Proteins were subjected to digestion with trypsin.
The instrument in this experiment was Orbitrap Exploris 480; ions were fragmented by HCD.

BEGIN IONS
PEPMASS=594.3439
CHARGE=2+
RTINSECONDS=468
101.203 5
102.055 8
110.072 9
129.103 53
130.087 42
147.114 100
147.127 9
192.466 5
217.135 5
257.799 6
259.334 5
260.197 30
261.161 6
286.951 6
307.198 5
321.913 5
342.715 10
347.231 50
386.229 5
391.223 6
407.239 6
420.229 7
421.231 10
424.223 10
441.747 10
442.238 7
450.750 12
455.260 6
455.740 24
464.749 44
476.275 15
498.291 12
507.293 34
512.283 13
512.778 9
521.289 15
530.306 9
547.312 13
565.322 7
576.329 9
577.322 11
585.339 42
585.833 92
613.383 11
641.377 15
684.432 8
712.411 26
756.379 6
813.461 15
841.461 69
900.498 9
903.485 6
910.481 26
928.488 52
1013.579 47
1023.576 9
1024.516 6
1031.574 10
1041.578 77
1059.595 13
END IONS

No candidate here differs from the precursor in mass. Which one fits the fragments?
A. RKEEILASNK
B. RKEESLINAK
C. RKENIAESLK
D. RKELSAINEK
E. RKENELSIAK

It is C, RKENIAESLK. In terms of matched b and y ions, the counts are 5 for A, 5 for B, 15 for C, 5 for D and 5 for E.

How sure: 99%
Labelled peaks:
147.114,y1
260.197,y2
347.231,y3
476.275,y4
547.312,y5
903.485,y8
1031.574,y9
641.377,b5
712.411,b6
841.461,b7
421.231,b7^2+
928.488,b8
464.749,b8^2+
1041.578,b9
521.289,b9^2+
129.103,y1-18
130.087,y1-17
1013.579,y9-18
507.293,y9-18^2+
910.481,b8-18
455.740,b8-18^2+
1023.576,b9-18
512.283,b9-18^2+
512.778,b9-17^2+
613.383,a5
813.461,a7
900.498,a8
585.339,parent-18^2+
585.833,parent-17^2+
102.055,imm E